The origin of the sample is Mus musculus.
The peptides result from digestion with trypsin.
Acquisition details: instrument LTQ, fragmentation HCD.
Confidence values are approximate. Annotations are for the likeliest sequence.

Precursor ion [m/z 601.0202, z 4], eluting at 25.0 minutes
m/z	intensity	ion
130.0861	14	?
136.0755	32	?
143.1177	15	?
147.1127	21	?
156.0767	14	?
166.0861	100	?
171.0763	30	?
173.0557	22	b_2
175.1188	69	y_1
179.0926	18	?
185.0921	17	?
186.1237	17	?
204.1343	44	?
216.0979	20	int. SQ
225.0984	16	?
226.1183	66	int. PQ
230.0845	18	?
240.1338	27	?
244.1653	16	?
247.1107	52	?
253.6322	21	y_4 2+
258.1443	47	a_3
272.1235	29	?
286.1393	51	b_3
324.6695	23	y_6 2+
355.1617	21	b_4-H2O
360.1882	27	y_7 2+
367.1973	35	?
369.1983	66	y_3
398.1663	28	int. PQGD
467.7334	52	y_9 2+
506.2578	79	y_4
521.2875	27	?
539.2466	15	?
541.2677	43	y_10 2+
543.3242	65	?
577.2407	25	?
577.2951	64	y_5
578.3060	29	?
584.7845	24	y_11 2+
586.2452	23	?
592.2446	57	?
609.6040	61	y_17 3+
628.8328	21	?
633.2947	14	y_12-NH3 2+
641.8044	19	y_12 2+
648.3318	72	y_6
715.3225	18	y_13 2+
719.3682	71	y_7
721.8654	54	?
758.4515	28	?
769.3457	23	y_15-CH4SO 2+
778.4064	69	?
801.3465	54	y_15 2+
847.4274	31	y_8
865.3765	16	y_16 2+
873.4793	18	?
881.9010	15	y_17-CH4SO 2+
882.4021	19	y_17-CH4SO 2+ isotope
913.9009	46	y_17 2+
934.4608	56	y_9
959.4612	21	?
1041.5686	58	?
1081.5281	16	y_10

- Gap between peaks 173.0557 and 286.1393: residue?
  Here the gap is 113.0836, a match for leucine or isoleucine (L/I) with its residue mass of 113.0841.

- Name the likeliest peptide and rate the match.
  #1 N[+0.9840]GISTTPQGDM[+15.9949]NSFSQAAAHGHR (98%)